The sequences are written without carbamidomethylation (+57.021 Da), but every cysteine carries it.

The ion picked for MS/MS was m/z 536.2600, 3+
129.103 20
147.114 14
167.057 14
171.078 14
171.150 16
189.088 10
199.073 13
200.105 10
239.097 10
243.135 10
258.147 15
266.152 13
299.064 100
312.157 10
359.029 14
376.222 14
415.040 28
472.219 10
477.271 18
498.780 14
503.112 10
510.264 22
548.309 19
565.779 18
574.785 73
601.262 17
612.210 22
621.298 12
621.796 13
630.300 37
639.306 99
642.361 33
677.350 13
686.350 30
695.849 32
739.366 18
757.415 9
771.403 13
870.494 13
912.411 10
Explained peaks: 147.114 [y1 +K] | 376.222 [y3 +TQ] | 477.271 [y4 +T] | 548.309 [y5 +A] | 677.350 [y6 +E] | 510.264 [y9++ +RAD] | 574.785 [y10++ +E] | 639.306 [y11++ +Q(deam)] | 695.849 [y12++ +L] | 739.366 [y13++ +S] | 129.103 [y1-H2O] | 258.147 [y2-NH3] | 565.779 [y10-H2O++] | 630.300 [y11-H2O++] | 199.073 [b2-H2O] | 312.157 [b3-H2O] | 912.411 [b8-H2O] | 189.088 [a2] | 243.135 [LQ(deam) internal] | 472.219 [ERAD internal]
Best match: ESLQ(deam)ERADEATTQK, 99%
Modifications: deamidation on Q4
Elemental formula: C64H107N19O29
Theoretical neutral mass: 1605.7482 Da
Explained intensity: 54%
Taxon: Homo sapiens
Residues whose order the peaks leave open: R6-D8, T12-Q13

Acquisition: Source organism: Homo sapiens. The peptide ions were fragmented by HCD.